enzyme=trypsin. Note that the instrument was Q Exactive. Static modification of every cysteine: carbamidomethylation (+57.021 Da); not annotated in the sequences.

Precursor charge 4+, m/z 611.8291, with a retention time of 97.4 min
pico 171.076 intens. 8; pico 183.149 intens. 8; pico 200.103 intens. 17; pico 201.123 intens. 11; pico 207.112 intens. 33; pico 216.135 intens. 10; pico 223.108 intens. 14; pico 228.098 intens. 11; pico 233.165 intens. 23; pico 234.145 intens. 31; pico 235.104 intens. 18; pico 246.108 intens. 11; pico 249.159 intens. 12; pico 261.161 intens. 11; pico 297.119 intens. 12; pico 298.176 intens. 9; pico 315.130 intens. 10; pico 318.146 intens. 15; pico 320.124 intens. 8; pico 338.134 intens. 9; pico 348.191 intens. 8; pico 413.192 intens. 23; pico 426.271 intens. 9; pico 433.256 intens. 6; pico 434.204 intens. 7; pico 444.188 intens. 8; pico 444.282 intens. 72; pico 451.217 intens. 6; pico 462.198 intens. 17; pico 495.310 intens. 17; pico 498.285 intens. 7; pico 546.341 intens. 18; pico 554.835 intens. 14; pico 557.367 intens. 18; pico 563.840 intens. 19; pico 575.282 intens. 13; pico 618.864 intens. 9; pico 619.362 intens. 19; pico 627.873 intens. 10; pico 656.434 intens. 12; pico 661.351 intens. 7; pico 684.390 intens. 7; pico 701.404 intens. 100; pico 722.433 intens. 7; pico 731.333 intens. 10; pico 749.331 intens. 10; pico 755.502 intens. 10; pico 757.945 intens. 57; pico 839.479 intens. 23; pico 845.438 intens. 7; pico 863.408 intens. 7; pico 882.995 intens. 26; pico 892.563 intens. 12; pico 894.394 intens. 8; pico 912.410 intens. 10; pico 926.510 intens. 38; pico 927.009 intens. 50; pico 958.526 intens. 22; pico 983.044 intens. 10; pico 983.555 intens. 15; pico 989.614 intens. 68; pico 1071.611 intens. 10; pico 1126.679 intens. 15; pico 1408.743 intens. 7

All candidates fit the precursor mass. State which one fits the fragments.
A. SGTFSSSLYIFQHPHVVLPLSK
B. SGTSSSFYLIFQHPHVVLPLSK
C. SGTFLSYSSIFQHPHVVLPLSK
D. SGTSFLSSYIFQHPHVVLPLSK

The answer is D.

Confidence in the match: confident, 99%
Annotated peaks: LS internal 201.123, y2-H2O+ 216.135, b3-H2O+ 228.098, FL-CO internal 233.165, y2+ 234.145, b3+ 246.108, FL internal 261.161, PLS internal 298.176, b4-H2O+ 315.130, SSY-H2O internal 320.124, SSY internal 338.134, SFL internal 348.191, FQH internal 413.192, y4-H2O+ 426.271, PHVV internal 433.256, y4+ 444.282, LSSY internal 451.217, b5-H2O+ 462.198, y9++ 495.310, PHVVL internal 546.341, y10-H2O++ 554.835, y5+ 557.367, y10++ 563.840, b6-H2O+ 575.282, y11-H2O++ 618.864, y11-NH3++ 619.362, y11++ 627.873, y6+ 656.434, y12++ 701.404, y7+ 755.502, y13++ 757.945, y14++ 839.479, y15++ 882.995, y8+ 892.563, b9-H2O+ 912.410, y16++ 926.510, y16++ 13C 927.009, y17++ 983.044, y17++ 13C 983.555, y9+ 989.614, y10+ 1126.679